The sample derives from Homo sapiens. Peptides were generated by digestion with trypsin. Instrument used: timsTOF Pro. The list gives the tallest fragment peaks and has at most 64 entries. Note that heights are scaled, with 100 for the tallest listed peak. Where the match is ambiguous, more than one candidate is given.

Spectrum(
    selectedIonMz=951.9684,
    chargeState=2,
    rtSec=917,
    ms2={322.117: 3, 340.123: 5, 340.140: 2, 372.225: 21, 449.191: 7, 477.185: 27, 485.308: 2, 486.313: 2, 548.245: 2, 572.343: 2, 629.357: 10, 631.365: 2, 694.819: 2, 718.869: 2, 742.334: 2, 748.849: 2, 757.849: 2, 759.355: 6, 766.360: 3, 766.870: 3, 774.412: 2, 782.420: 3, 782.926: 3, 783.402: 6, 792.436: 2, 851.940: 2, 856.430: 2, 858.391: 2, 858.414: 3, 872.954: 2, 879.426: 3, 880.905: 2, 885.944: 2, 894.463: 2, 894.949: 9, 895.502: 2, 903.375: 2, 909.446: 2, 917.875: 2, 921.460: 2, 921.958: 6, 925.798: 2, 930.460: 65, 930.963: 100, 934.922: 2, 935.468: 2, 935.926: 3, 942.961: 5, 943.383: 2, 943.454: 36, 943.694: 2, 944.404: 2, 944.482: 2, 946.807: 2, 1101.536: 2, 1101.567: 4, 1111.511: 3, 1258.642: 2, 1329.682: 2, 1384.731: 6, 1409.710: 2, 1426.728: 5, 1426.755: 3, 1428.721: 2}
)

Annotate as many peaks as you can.
322.117 is b3-H2O | 340.123 is b3 | 372.225 is y3 | 449.191 is a4 | 477.185 is b4 | 485.308 is y4 | 572.343 is y5 | 629.357 is y6 | 757.849 is b14-NH3^2 | 766.360 is b14^2 | 774.412 is y7-H2O | 782.420 is y14^2 | 782.926 is y14^2+i | 792.436 is y7 | 885.944 is y16-NH3^2 | 894.463 is y16^2 | 942.961 is parent-H2O^2 | 943.454 is parent-NH3^2 | 1101.567 is y10 | 1111.511 is b10 | 1258.642 is y11 | 1329.682 is y12 | 1409.710 is y13-NH3 | 1426.755 is y13

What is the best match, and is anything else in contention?
DSHHPAR(+0.98)TAHYGSLPQK [85%] / other [15%]